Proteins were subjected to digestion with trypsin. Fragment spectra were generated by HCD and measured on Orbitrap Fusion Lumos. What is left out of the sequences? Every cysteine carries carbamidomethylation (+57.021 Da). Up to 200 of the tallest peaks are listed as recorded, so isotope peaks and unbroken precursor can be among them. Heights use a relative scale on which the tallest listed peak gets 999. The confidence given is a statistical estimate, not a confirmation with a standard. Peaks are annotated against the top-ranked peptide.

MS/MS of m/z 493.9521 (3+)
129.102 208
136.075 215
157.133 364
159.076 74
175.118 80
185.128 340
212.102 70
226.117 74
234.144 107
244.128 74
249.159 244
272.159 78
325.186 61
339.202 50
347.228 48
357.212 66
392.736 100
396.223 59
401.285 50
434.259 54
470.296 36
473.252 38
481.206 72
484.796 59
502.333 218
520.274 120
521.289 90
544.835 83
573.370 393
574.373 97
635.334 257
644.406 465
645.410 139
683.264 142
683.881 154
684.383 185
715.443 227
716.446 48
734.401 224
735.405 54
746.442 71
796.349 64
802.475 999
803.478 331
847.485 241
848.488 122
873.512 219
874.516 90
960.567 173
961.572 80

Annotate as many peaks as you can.
y(2) = 234.144; y(3) = 347.228; y(4) = 434.259; y(5) = 521.289; y(6) = 635.334; y(7) = 734.401; y(8) = 847.485; y(9) = 960.567; y(10)++ = 544.835; y(12)++ = 683.881; b(4) = 520.274; b(6) = 746.442; y(1)-H2O = 129.102; a(2) = 249.159; internal-DKL = 357.212; internal-DKLL = 470.296; imm Y = 136.075; y(12)++ isotope = 684.383; y(7) isotope = 735.405; y(8) isotope = 848.488; y(9) isotope = 961.572

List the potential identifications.
IYDKLLVNSSLSK, probability 99%
Probable second peptide in the scan: LASAAATLLR (2+, m/z 493.80): y(1) = 175.118; b(2) = 185.128; b(3) = 272.159; y(3) = 401.285; y(4) = 502.333; y(5) = 573.370; y(6) = 644.406; y(7) = 715.443; y(8) = 802.475; y(9) = 873.512